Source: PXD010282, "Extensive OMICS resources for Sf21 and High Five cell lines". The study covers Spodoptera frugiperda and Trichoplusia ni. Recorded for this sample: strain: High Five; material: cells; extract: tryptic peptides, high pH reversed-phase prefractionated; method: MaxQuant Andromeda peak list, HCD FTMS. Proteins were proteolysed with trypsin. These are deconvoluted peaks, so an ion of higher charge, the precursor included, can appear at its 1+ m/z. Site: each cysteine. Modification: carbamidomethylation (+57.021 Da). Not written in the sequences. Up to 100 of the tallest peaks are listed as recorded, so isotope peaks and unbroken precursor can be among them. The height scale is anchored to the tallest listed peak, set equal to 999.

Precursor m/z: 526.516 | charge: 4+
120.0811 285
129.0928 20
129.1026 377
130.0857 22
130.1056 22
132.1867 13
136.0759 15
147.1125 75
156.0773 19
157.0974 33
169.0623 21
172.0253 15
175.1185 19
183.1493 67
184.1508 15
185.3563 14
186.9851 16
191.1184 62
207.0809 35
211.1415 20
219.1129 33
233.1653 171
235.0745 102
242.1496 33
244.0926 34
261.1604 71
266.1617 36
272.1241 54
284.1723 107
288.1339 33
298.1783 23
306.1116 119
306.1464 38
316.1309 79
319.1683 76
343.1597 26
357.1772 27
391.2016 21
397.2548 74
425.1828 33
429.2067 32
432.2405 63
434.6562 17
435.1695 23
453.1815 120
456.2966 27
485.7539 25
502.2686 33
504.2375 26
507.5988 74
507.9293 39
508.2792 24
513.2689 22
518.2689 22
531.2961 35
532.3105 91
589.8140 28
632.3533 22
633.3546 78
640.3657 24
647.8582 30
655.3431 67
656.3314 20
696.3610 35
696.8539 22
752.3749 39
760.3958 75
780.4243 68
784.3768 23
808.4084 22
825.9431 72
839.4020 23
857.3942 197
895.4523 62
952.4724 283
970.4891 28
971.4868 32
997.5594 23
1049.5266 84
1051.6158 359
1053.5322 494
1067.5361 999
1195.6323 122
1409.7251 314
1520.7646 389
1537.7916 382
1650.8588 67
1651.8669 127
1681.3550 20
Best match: M[Oxidation]SAFLQDVKPLSDEELHK - very high
Mods: oxidation on M1
Elemental formula: C92H147N23O31S
Intensity explained: 74%
Protein: Serrate RNA effector molecule homolog (LOC113496972, A0A7E5VVN6)
Protein positions: 695-712
Fragment annotation: {"120.0811": "imm(F)", "129.1026": "y1-H2O+", "130.0857": "y1-NH3+", "130.1056": "y1-H2O+ iso1", "147.1125": "y1+", "191.1184": "AF-CO internal", "207.0809": "a2+", "219.1129": "AF internal", "233.1653": "FL-CO internal", "235.0745": "b2+", "242.1496": "LQ internal", "244.0926": "QD internal", "261.1604": "FL internal", "266.1617": "y2-H2O+", "284.1723": "y2+", "288.1339": "SAF-H2O internal", "298.1783": "PLS internal", "306.1116": "b3+", "306.1464": "SAF internal", "319.1683": "y5-H2O++", "343.1597": "QDV internal", "357.1772": "LQD internal", "397.2548": "y3+", "425.1828": "a4+", "429.2067": "y7++", "432.2405": "y11+++", "435.1695": "b4-H2O+", "453.1815": "b4+", "485.7539": "y8++", "502.2686": "b5-CH4SO+", "508.2792": "y4-H2O+", "513.2689": "y13+++", "589.8140": "y10-NH3++", "647.8582": "y11++", "655.3431": "y5+", "696.3610": "y12-H2O++", "696.8539": "y12-NH3++", "760.3958": "y13-H2O++", "825.9431": "y14++", "839.4020": "y7-H2O+", "857.3942": "y7+", "952.4724": "y8-H2O+", "970.4891": "y8+", "971.4868": "y8+ iso1", "1049.5266": "y9-H2O+", "1067.5361": "y9+", "1195.6323": "y10+", "1409.7251": "y12+", "1520.7646": "y13-NH3+", "1537.7916": "y13+", "1650.8588": "y14+", "1651.8669": "y14+ iso1"}